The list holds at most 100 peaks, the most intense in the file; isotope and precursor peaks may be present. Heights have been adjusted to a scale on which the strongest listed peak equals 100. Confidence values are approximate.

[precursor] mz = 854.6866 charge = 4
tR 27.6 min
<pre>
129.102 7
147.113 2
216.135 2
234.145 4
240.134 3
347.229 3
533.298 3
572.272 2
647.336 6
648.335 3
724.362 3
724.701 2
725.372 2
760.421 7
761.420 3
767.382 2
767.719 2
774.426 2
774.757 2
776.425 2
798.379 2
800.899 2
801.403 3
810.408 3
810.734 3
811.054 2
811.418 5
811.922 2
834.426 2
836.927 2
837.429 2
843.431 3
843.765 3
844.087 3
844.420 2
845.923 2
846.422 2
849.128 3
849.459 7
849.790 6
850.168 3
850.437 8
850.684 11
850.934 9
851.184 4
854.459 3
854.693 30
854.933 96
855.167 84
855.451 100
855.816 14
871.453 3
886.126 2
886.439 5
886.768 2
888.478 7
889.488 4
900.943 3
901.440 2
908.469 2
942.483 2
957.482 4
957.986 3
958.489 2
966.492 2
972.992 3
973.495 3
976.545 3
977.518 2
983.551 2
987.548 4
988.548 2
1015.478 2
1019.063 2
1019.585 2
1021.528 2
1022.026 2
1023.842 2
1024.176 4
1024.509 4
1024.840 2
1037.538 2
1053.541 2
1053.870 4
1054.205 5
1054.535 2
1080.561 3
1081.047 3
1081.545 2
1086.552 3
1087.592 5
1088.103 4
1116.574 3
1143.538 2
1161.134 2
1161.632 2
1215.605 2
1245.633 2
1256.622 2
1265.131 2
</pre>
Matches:
1. ASVTQQRDEQLSKEAELKEEEVQLNADLSK [confident, 99%]
Modified residues: none; Molecular formula: C142H239N41O56; Calculated monoisotopic mass: 3414.7114 Da; Intensity explained: 32%; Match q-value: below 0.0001; Protein match: Uncharacterized protein (Amuc_1230, B2URH0); Protein positions: 78-107; Protein's organism: Akkermansia muciniphila; Neutral mass: 3414.717 Da; Order not shown by the fragments: T4-D8, S12-K13, A15-E16, A26-D27
Peak annotations: 129.102: y1-H2O, 147.113: y1, 216.135: y2-H2O, 234.145: y2, 240.134: b3-H2O, 347.229: y3, 533.298: y5, 572.272: b10(2+), 647.336: y6, 648.335: y6 isotope, 724.362: b19(3+), 724.701: b19(3+) isotope, 760.421: y7, 761.420: y7 isotope, 767.382: b20(3+), 767.719: b20(3+) isotope, 800.899: b14(2+), 801.403: b14(2+) isotope, 810.408: b21(3+), 836.927: y29(4+), 843.431: b22(3+), 843.765: b22(3+) isotope, 850.437: precursor-NH3(4+), 850.684: precursor-NH3(4+) isotope, 850.934: precursor-NH3(4+) 2nd isotope, 851.184: precursor-NH3(4+) 3rd isotope, 871.453: y8-NH3, 886.439: b8, 888.478: y8, 889.488: y8 isotope, 900.943: b16(2+), 901.440: b16(2+) isotope, 908.469: y16(2+), 957.482: b17(2+), 957.986: b17(2+) isotope, 958.489: b17(2+) 2nd isotope, 972.992: y17(2+), 973.495: y17(2+) isotope, 987.548: y9, 988.548: y9 isotope, 1015.478: b9, 1021.528: b18(2+), 1022.026: b18(2+) isotope, 1023.842: b27(3+), 1024.176: b27(3+) isotope, 1024.509: b27(3+) 2nd isotope, 1024.840: b27(3+) 3rd isotope, 1053.541: y27(3+), 1053.870: y27(3+) isotope, 1054.205: y27(3+) 2nd isotope, 1054.535: y27(3+) 3rd isotope, 1080.561: y19(2+), 1086.552: y28(3+), 1116.574: y10, 1143.538: b10, 1245.633: y11, 1256.622: b11

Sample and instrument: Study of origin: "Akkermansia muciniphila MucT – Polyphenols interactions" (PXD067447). The sample material stems from Akkermansia muciniphila ATCC BAA-835. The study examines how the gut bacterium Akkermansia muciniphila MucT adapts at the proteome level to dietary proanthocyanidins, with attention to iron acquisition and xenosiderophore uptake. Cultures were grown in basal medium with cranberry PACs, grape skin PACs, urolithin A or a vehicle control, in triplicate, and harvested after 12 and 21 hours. Enzyme: trypsin. Instrument used: Orbitrap Exploris 480. Fragmentation used: HCD.